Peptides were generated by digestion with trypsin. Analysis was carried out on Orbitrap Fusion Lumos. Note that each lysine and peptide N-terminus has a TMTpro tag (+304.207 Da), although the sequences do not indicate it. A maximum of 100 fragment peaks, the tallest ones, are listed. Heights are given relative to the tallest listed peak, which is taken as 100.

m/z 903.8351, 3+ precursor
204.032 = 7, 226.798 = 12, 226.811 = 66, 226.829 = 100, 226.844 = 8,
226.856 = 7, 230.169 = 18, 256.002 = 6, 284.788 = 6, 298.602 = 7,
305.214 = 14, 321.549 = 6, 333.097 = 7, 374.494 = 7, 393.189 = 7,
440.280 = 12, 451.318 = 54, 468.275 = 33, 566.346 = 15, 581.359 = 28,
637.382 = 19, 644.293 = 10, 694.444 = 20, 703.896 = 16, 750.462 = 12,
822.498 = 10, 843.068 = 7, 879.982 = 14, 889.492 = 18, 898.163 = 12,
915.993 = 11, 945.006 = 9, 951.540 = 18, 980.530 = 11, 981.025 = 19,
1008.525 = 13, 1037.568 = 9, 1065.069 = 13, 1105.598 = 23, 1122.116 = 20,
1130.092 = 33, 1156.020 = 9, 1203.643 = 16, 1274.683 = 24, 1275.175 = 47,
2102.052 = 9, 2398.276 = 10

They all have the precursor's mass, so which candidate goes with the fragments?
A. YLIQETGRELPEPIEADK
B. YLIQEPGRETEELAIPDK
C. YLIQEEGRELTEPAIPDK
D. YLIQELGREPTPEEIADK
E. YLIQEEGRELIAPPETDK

Candidate D.

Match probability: 99%
Peak identities:
mz,ion
305.214,whole tag
440.280,a1
451.318,y1
468.275,b1
566.346,y2
581.359,b2
637.382,y3
694.444,b3
703.896,b9++
750.462,y4
822.498,b4
879.982,y13++
898.163,precursor-NH3+++
915.993,b13++
951.540,b5
980.530,b14++
981.025,b14++ isotope
1008.525,y15++
1065.069,y16++
1105.598,y7
1130.092,b17++